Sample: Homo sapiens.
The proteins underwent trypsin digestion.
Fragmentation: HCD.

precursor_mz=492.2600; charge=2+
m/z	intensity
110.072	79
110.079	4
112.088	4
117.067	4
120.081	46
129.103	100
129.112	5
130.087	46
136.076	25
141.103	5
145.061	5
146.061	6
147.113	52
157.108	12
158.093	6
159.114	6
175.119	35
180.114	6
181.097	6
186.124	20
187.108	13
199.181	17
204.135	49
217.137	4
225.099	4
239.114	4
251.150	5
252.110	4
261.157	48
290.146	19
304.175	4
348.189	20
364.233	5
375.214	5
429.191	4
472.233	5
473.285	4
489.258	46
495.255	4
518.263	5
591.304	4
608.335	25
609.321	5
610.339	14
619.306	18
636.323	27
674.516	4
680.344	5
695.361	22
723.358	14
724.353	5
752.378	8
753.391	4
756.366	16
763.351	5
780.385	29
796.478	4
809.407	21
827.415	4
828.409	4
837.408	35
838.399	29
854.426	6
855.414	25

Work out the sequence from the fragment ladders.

Since the precursor at m/z 492.2600 has charge 2+, its neutral mass is 982.505 Da.

y-ion series, C-terminus onward, starting at 19.018 (water plus a proton):
y1 147.113: +128.095 = K
y2 204.135: +57.022 = G
y3 261.157: +57.022 = G
y4 348.189: +87.032 = S
y5 495.255: +147.066 = F
y7 680.344: +185.089 = a mass that would fit A + N, or G + Q
y8 827.415: +147.071 = F
Mass difference, last y ion to MH+: 156.10 = R

b ions in order from the N-terminus, measured from a proton (1.007):
b2 304.175: +303.168 = a mass that would fit F + R
b3 375.214: +71.039 = A
b4 489.258: +114.044 = N
b5 636.323: +147.065 = F
b6 723.358: +87.035 = S
b7 780.385: +57.027 = G
b8 837.408: +57.023 = G
Subtracting water and the last b ion from MH+: 128.09 = K

RFANFSGGK matches; calculated mass 982.498 Da.

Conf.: 99%
Peak assignments: 147.113 is y1; 204.135 is y2; 261.157 is y3; 348.189 is y4; 495.255 is y5; 680.344 is y7; 827.415 is y8; 304.175 is b2; 375.214 is b3; 489.258 is b4; 636.323 is b5; 723.358 is b6; 780.385 is b7; 837.408 is b8; 129.103 is y1-H2O; 130.087 is y1-NH3; 186.124 is y2-H2O; 187.108 is y2-NH3; 809.407 is y8-H2O; 472.233 is b4-NH3; 619.306 is b5-NH3; 763.351 is b7-NH3; 129.112 is a1; 608.335 is a5; 695.361 is a6; 117.067 is internal SG-CO; 145.061 is internal SG; 112.088 is imm R-NH3; 120.081 is imm F